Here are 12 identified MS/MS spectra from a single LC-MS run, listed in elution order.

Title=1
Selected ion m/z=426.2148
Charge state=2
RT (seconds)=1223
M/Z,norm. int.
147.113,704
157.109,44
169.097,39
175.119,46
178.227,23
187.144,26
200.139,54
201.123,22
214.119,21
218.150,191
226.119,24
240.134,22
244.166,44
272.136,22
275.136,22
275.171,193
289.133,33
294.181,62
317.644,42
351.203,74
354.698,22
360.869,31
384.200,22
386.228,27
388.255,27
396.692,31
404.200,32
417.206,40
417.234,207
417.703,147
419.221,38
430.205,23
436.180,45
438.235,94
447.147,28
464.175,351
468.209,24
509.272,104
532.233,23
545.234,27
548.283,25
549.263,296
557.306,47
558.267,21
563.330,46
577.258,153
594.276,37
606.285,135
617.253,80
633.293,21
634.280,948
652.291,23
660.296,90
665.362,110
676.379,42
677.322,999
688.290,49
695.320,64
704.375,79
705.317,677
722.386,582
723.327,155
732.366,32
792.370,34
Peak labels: {"y1": 147.113, "y2-H2O": 200.139, "y2-NH3": 201.123, "y2": 218.150, "y3": 275.171, "b5(2+)": 289.133, "b6(2+)": 317.644, "y4": 388.255, "precursor-H2O(2+)": 417.206, "precursor-NH3(2+)": 417.703, "a4": 436.180, "b4-NH3": 447.147, "b4": 464.175, "a5": 549.263, "b5": 577.258, "y6": 594.276, "a6": 606.285, "b6-NH3": 617.253, "b6": 634.280, "a7": 677.322, "b7-NH3": 688.290, "y7": 695.320, "b7": 705.317}
ID: RTGC(mmts)IGAK
Assignment confidence: high

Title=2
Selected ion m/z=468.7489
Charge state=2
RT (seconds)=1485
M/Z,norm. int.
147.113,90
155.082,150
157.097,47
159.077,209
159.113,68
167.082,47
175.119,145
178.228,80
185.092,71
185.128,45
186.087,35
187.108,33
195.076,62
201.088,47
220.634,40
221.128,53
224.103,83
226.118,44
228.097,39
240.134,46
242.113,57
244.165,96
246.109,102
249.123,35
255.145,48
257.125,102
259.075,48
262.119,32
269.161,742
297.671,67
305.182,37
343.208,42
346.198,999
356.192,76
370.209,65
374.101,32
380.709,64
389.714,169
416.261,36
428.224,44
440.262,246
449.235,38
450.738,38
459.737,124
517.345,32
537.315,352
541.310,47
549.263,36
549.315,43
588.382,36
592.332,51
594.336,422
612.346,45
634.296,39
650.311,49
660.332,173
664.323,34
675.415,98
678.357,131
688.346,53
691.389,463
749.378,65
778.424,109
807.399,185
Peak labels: {"internal PG": 155.082, "internal SP-CO": 157.097, "b2": 159.077, "internal SP-H2O": 167.082, "y1": 175.119, "internal SP": 185.092, "internal SPG-H2O": 224.103, "b3-H2O": 228.097, "internal SPG": 242.113, "b3": 246.109, "y5(2+)": 269.161, "y6(2+)": 297.671, "y3": 343.208, "y7(2+)": 346.198, "y8-H2O(2+)": 380.709, "y8(2+)": 389.714, "y4": 440.262, "y5": 537.315, "y6": 594.336, "y7": 691.389, "y8": 778.424}
ID: SASPGPPPAR
Assignment confidence: high
Likely also present: GRDVIAQSQSGTGK (3+), giving y1 147.113, y3 305.182, b4 428.224, y5 449.235, b5 541.310, b6 612.346, y7 664.323

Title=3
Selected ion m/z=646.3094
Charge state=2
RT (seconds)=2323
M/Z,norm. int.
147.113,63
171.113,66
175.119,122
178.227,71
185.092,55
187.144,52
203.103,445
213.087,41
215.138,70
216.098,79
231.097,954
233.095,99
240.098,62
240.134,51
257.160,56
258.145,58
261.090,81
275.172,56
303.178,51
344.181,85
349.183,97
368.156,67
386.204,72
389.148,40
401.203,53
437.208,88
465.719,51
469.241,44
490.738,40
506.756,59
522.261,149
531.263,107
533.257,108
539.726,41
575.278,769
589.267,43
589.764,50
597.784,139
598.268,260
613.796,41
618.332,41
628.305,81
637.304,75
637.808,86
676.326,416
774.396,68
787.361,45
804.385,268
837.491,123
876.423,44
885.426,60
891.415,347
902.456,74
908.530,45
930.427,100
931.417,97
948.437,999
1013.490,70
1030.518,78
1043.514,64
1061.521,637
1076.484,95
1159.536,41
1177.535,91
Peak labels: {"internal LG": 171.113, "y1": 175.119, "a2": 203.103, "b2-H2O": 213.087, "internal SQ": 216.098, "b2": 231.097, "internal LGS-H2O": 240.134, "internal LGS": 258.145, "b3": 344.181, "y3": 349.183, "internal LGSQ": 386.204, "b4": 401.203, "y8-H2O(2+)": 437.208, "y9-H2O(2+)": 465.719, "y10-H2O(2+)": 522.261, "y10(2+)": 531.263, "y5": 575.278, "precursor-H2O(2+)": 637.304, "precursor-H2O(2+)+i": 637.808, "y6": 676.326, "y7-NH3": 787.361, "y7": 804.385, "y8": 891.415, "y9-H2O": 930.427, "y9-NH3": 931.417, "y9": 948.437, "y10-H2O": 1043.514, "y10": 1061.521}
ID: TELGSQTPESSR
Assignment confidence: high

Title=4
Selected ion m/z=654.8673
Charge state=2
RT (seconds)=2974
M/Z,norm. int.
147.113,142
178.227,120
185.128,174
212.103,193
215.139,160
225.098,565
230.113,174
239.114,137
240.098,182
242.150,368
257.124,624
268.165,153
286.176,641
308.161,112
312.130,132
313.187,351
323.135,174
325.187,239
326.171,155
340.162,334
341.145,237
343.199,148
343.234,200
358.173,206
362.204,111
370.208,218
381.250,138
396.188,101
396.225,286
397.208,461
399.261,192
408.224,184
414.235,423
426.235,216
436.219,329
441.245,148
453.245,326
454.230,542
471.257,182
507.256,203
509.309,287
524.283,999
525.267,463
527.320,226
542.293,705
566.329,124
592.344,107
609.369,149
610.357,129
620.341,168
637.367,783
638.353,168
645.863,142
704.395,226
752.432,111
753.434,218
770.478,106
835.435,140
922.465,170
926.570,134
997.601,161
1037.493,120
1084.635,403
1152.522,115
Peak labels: {"y1": 147.113, "b2": 225.098, "b3": 312.130, "y3": 343.234, "precursor-H2O(2+)": 645.863, "y8": 770.478, "y10": 926.570, "y11": 997.601, "y12": 1084.635}
ID: SHSAGVTVGVAPVK
Assignment confidence: fairly high
Likely also present: GTDDSMTLQSQK (2+), giving y3 362.204, y6 704.395, y7 835.435, y8 922.465, y9 1037.493, y10 1152.522

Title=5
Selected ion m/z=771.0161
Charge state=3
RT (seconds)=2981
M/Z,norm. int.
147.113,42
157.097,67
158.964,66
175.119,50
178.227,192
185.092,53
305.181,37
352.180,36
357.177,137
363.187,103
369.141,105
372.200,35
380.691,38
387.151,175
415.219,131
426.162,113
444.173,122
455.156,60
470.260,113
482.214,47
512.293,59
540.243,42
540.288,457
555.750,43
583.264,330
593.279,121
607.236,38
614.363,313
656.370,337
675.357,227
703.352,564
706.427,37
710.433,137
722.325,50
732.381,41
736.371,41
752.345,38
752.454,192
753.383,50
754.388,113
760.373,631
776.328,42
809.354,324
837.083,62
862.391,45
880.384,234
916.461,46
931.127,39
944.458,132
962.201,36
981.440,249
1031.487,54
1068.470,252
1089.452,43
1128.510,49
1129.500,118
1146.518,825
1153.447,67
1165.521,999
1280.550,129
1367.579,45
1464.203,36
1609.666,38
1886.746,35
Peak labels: {"y1": 147.113, "internal PS-CO": 157.097, "internal PS": 185.092, "b7(2+)": 352.180, "internal PSTA": 357.177, "y3": 363.187, "b4": 372.200, "b8(2+)": 380.691, "internal PSSD": 387.151, "y9-H2O(2+)": 482.214, "a6": 512.293, "b6": 540.288, "y11(2+)": 583.264, "y5": 593.279, "a7": 675.357, "b7": 703.352, "y6": 722.325, "a8": 732.381, "b8": 760.373, "y7": 809.354, "y8": 880.384, "a10": 916.461, "b10": 944.458, "y9": 981.440, "b11": 1031.487, "y10": 1068.470, "b12-H2O": 1128.510, "b12-NH3": 1129.500, "b12": 1146.518, "y11": 1165.521, "y12": 1280.550, "y13": 1367.579}
ID: RTGGPAYGPSSDPSTASETESEK
Assignment confidence: high

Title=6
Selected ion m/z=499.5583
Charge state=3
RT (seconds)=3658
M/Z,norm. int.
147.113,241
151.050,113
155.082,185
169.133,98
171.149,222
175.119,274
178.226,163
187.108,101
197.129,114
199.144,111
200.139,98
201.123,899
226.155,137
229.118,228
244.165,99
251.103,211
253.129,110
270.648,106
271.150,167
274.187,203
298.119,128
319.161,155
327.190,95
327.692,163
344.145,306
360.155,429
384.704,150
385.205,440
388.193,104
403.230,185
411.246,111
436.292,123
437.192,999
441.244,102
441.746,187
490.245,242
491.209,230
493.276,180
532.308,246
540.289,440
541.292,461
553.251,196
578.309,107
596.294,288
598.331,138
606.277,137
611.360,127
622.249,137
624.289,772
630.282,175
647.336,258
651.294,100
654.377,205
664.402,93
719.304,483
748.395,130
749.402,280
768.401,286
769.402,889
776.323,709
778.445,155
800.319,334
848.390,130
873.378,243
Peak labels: {"y1": 147.113, "y3": 319.161, "y7(2+)": 360.155, "y9(2+)": 437.192, "y5": 491.209, "b6": 553.251, "a7": 596.294, "b7-H2O": 606.277, "y6": 622.249, "b7": 624.289, "y7": 719.304, "y8": 776.323, "y9": 873.378}
ID: GHFGPGAPGPMGDGDK
Assignment confidence: high

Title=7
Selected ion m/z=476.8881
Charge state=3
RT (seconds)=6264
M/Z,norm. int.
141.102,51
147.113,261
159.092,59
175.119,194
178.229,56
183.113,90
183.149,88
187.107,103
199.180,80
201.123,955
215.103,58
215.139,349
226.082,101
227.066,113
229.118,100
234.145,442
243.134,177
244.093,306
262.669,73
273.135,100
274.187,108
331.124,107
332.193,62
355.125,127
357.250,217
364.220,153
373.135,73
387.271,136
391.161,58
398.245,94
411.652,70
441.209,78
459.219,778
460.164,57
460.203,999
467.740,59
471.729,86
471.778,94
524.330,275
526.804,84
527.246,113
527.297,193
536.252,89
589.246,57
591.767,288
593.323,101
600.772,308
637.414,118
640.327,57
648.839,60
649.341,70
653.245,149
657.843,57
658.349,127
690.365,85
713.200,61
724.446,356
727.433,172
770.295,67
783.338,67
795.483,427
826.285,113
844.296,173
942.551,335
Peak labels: {"y1": 147.113, "a2": 201.123, "b2": 229.118, "y3": 357.250, "y8(2+)": 471.729, "y9-H2O(2+)": 527.246, "y9(2+)": 536.252, "y10-H2O(2+)": 591.767, "y10(2+)": 600.772, "y6": 690.365}
ID: DLEEDHAC(mmts)IPIK
Assignment confidence: high
Likely also present: IEDQFASLHIVR (3+), giving y1 175.119, b2 243.134, y2 274.187, y3 387.271, y4 524.330, y5 637.414, y6 724.446, y7 795.483, y8 942.551

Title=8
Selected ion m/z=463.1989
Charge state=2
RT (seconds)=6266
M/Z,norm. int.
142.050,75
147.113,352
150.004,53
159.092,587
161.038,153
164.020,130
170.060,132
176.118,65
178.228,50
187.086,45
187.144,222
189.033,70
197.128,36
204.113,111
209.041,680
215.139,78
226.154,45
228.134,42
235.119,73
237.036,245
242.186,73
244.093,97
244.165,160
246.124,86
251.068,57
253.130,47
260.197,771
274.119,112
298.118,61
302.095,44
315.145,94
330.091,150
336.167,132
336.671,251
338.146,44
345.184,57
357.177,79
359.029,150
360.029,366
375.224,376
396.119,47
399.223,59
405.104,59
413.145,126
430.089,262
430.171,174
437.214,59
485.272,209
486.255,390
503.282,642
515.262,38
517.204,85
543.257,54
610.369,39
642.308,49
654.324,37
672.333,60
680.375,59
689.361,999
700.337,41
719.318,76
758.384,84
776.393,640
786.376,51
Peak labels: {"y1": 147.113, "imm(W)": 159.092, "a2": 209.041, "b2": 237.036, "y2-H2O": 242.186, "internal QD": 244.093, "internal SW-CO": 246.124, "y2": 260.197, "internal SW": 274.119, "internal WQ": 315.145, "y5-NH3(2+)": 336.671, "y5(2+)": 345.184, "internal QDL": 357.177, "y3": 375.224, "b3-H2O": 405.104, "internal WQD": 430.171, "y4-H2O": 485.272, "y4-NH3": 486.255, "y4": 503.282, "internal SWQD": 517.204, "internal WQDL": 543.257, "y5-NH3": 672.333, "y5": 689.361, "y6-H2O": 758.384, "y6": 776.393}
ID: C(mmts)SWQDLK
Assignment confidence: high

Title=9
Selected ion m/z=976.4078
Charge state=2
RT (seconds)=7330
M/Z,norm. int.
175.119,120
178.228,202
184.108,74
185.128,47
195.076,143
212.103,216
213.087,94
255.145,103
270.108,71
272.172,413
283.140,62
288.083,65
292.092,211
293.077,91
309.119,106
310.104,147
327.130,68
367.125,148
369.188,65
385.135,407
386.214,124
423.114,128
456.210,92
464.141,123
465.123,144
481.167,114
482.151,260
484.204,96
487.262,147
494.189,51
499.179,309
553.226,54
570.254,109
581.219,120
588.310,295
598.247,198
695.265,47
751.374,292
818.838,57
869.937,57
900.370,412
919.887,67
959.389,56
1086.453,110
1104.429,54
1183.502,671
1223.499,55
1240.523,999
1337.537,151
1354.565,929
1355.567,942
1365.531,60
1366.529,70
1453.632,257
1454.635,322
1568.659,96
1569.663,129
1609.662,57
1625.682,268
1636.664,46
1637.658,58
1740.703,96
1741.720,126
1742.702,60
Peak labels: {"y1": 175.119, "a2": 184.108, "b2-NH3": 195.076, "b2": 212.103, "internal PD": 213.087, "y2-NH3": 255.145, "internal PDG": 270.108, "y2": 272.172, "internal DGD": 288.083, "b3-H2O": 309.119, "b3-NH3": 310.104, "b3": 327.130, "b4-NH3": 367.125, "y3-NH3": 369.188, "internal PDGD": 385.135, "y3": 386.214, "b5-H2O": 481.167, "b5-NH3": 482.151, "internal PDGDV": 484.204, "y4": 487.262, "b5": 499.179, "a6": 570.254, "b6-NH3": 581.219, "y5": 588.310, "b6": 598.247, "b7-NH3": 695.265, "y6": 751.374, "y7": 900.370, "y8": 1086.453, "y9": 1183.502, "y10-NH3": 1223.499, "y10": 1240.523, "y11-NH3": 1337.537, "y11": 1354.565, "y11+i": 1355.567, "y12": 1453.632, "y12+i": 1454.635, "y13": 1568.659, "y13+i": 1569.663, "y14": 1625.682, "y15": 1740.703, "y15+i": 1741.720}
ID: NPDGDVNGPWC(mmts)YTTNPR
Assignment confidence: high

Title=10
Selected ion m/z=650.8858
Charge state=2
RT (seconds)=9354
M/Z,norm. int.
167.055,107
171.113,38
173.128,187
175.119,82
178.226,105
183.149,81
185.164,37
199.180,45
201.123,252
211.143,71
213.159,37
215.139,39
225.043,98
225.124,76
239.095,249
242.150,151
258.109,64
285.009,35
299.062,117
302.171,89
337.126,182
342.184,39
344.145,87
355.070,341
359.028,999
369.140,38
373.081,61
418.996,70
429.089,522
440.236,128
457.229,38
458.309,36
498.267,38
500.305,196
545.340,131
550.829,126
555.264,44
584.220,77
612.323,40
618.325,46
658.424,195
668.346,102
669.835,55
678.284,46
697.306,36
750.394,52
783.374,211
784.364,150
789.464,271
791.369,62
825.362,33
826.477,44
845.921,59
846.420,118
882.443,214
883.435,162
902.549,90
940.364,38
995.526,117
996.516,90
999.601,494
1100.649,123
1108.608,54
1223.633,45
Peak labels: {"a2": 173.128, "y1": 175.119, "b2": 201.123, "b3": 302.171, "internal PLM": 342.184, "y4": 458.309, "y9(2+)": 500.305, "y5": 545.340, "y10(2+)": 550.829, "y6": 658.424, "y7": 789.464, "y8": 902.549, "y9": 999.601, "y10": 1100.649}
ID: SITPLMLSGIIR
Assignment confidence: high
Likely also present: LQQELDDLLVDLDHQR (3+), giving b2 242.150, y3 440.236, y4 555.264, y5 668.346, y6 783.374, y7 882.443, y8 995.526, y9 1108.608, y10 1223.633

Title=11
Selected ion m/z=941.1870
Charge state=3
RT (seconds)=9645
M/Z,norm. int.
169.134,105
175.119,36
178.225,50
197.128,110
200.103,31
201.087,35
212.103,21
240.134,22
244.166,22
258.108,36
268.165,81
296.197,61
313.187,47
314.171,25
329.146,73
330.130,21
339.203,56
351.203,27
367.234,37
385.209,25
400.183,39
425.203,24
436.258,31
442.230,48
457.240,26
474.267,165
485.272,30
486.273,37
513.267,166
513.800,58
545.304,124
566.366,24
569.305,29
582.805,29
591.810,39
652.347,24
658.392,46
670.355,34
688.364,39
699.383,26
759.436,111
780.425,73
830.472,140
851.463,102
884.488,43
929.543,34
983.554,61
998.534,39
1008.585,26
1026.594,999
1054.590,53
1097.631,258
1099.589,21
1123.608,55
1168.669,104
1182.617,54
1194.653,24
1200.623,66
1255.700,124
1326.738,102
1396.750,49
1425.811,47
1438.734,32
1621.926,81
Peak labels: {"internal PV-CO": 169.134, "y1": 175.119, "internal PV": 197.128, "internal AQ": 200.103, "internal EA": 201.087, "internal AAP": 240.134, "internal QE": 258.108, "internal PGL": 268.165, "internal PVV": 296.197, "b3": 313.187, "internal AQE": 329.146, "internal APGL": 339.203, "internal PVVA": 367.234, "internal AQEA": 400.183, "b4-NH3": 425.203, "b4": 442.230, "y4-NH3": 457.240, "y4": 474.267, "a5": 485.272, "internal PGLAF": 486.273, "b5": 513.267, "y10(2+)": 513.800, "y5": 545.304, "y6": 658.392, "y7": 759.436, "b8": 780.425, "y8": 830.472, "b9": 851.463, "y9": 929.543, "b10": 998.534, "y10-H2O": 1008.585, "y10": 1026.594, "y11": 1097.631, "y12": 1168.669, "b12-H2O": 1182.617, "b12": 1200.623, "y13": 1255.700, "y14": 1326.738, "b14": 1396.750, "y15": 1425.811, "y17": 1621.926}
ID: LAQEAPGLAFTTPVVASAAPVATLAPTTR
Assignment confidence: high

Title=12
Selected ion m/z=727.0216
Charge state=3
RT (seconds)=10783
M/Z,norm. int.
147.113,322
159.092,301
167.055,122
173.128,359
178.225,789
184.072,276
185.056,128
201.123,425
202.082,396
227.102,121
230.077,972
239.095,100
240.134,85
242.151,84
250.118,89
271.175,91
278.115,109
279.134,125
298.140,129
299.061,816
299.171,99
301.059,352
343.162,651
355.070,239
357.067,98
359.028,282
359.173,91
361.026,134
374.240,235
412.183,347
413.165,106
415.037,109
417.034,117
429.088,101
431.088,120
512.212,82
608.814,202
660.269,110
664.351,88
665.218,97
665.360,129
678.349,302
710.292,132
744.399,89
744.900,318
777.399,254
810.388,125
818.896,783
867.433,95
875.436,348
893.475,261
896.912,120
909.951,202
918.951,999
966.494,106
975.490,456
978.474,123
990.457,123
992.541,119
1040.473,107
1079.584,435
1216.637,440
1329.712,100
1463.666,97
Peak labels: {"y1": 147.113, "internal LS-CO": 173.128, "internal LS": 201.123, "a2": 202.082, "b2": 230.077, "b3": 343.162, "y3": 374.240, "b4-H2O": 412.183, "b4-NH3": 413.165, "y10(2+)": 608.814, "y11(2+)": 665.360, "y13(2+)": 744.399, "y14-NH3(2+)": 810.388, "y14(2+)": 818.896, "y15(2+)": 875.436, "y7": 893.475, "y16-H2O(2+)": 909.951, "y16(2+)": 918.951, "y17-H2O(2+)": 966.494, "y17(2+)": 975.490, "y8": 992.541, "y9": 1079.584, "y10": 1216.637, "y11": 1329.712}
ID: NDLSIC(mmts)GTLHSVDQYLNIK
Assignment confidence: high

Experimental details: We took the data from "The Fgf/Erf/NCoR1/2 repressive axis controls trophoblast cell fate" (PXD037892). Species sampled: Mus musculus. Protease used: trypsin. How were the ions fragmented? By HCD.